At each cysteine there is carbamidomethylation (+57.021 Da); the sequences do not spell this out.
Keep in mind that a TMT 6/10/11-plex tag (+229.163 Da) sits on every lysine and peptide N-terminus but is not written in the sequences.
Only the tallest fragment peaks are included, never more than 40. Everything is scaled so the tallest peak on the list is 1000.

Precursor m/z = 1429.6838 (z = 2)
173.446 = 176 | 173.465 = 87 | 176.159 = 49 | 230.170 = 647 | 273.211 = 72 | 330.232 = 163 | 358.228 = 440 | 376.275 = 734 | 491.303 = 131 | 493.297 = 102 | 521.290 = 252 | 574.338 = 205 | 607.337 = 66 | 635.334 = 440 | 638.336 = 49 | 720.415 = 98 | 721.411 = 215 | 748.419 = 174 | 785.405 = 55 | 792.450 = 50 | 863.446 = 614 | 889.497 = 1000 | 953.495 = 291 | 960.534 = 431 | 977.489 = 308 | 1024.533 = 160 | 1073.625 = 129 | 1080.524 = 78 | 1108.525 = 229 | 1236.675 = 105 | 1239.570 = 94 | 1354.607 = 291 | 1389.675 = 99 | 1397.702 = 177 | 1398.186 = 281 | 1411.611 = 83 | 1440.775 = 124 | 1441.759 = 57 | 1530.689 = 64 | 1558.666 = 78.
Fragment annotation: 230.170 -> whole tag | 330.232 -> a1 | 358.228 -> b1 | 376.275 -> y1 | 491.303 -> y2 | 493.297 -> a2 | 521.290 -> b2 | 574.338 -> y3-64 | 607.337 -> a3 | 635.334 -> b3 | 638.336 -> y3 | 721.411 -> y4-64 | 748.419 -> b4 | 785.405 -> y4 | 863.446 -> b5 | 889.497 -> y6-64 | 953.495 -> y6 | 960.534 -> y7-64 | 977.489 -> b6 | 1024.533 -> y7 | 1108.525 -> b7 | 1236.675 -> y9-64 | 1239.570 -> b8 | 1354.607 -> b9 | 1411.611 -> b10 | 1440.775 -> y11-64 | 1530.689 -> a11 | 1558.666 -> b11
Match: QYNLDNMMDGFYIAPAFM(+15.99)DK
Reliability: 99%
Modified residues: oxidation on M18; Molecular formula: C123[13C]8H194N26[15N]2O37S3; Theoretical neutral mass: 2857.3531 Da; Backbone bonds with an ion: 17 of 19; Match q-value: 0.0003; Neutral mass: 2857.353 Da

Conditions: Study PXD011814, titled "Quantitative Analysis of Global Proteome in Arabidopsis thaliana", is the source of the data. organism=Arabidopsis thaliana. The sample: material: seedling. Protein digestion was performed with trypsin. Peptides were fragmented with HCD and the spectra were recorded on Q Exactive.